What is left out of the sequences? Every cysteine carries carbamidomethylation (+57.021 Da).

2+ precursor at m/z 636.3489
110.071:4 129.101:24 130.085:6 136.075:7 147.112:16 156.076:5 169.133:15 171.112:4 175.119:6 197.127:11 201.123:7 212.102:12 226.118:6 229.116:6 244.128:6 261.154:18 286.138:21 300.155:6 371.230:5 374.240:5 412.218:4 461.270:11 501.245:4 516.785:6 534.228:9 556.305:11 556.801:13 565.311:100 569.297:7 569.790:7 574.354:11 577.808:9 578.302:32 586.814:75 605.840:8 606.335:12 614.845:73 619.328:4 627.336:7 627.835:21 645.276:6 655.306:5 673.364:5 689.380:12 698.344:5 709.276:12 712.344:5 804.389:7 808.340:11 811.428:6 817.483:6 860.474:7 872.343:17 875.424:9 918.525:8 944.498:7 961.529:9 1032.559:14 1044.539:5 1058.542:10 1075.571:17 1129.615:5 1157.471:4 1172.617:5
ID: VPNTK[Carbamyl]DLSLNK
How sure: good
Calculated mass: 1270.6881 Da
Error: -3.8 ppm
Bonds covered: 10 of 10
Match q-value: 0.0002
Protein's organism: Homo sapiens
Measured neutral mass: 1270.683 Da
Stretches of unproven order: none
Assigned peaks:
147.11: y(1)
261.15: y(2)
374.24: y(3)
461.27: y(4)
574.35: y(5)
689.38: y(6)
860.47: y(7)
961.53: y(8)
1075.57: y(9)
1172.62: y(10)
586.81: y(10)^2
197.13: b(2)
412.22: b(4)
698.34: b(6)
811.43: b(7)
129.10: y(1)-18
130.09: y(1)-17
244.13: y(2)-17
944.50: y(8)-17
1058.54: y(9)-17
577.81: y(10)-18^2
578.30: y(10)-17^2
565.31: b(5)-18
169.13: a(2)
627.84: parent-17^2
201.12: internal LS
212.10: internal PN
229.12: internal DL

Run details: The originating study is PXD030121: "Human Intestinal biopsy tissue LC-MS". The sample was prepared from Homo sapiens. Conditions of this sample: material: colon biopsy tissue; clinical group: severe ulcerative colitis; treatment: none (no infliximab history). Enzymatic digestion was performed using trypsin. Mass spectrometer Orbitrap Exploris 480, fragmentation HCD.